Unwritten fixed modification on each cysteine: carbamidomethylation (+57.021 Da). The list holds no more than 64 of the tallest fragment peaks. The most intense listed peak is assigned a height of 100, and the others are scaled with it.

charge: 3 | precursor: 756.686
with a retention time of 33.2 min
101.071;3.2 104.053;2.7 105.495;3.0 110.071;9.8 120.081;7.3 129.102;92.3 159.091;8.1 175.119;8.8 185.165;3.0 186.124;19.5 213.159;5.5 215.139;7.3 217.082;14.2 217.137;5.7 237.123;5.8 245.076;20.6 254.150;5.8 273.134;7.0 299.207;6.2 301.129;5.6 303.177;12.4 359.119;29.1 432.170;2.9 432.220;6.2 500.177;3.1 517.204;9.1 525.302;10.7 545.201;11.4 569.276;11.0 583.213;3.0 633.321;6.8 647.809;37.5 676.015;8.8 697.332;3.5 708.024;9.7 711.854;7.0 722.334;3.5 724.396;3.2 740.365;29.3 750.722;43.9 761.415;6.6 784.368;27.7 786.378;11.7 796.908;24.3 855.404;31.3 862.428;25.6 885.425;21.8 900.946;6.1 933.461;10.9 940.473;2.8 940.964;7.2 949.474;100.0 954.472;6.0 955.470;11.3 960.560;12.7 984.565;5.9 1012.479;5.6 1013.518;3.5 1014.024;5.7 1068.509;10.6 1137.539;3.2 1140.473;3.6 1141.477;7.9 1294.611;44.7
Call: DENWMLGKPENVASQHEQR
Conf.: 99%
Chemical formula: C95H146N30O33S
Monoisotopic mass: 2267.0389 Da
Intensity explained: 51%
Protein: Cardiomyopathy-associated protein 5 (CMYA5, Q8N3K9)
Species: Homo sapiens
Observed mass: 2267.036 Da
Peak labels:
175.119,y1
303.177,y2
432.220,y3
569.276,y4
697.332,y5
784.368,y6
855.404,y7
954.472,y8
1068.509,y9
1294.611,y11
647.809,y11^2
711.854,y12^2
740.365,y13^2
796.908,y14^2
862.428,y15^2
955.470,y16^2
1012.479,y17^2
245.076,b2
359.119,b3
545.201,b4
217.082,a2
517.204,a4
186.124,int GK
273.134,int NW-CO
299.207,int LGK
301.129,int NW
432.170,int NWM
101.071,immonium Q
104.053,immonium M
110.071,immonium H
159.091,immonium W

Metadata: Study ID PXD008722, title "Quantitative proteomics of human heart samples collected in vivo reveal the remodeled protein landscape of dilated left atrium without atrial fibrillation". The origin of the sample is Homo sapiens. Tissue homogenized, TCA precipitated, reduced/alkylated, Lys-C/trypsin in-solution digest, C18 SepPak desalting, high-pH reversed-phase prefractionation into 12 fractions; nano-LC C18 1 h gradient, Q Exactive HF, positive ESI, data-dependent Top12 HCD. Sample details: material: right atrium biopsy; clinical group: mitral valve regurgitation; fraction: 4. Proteolytic enzyme: trypsin. Precursors were fragmented using HCD.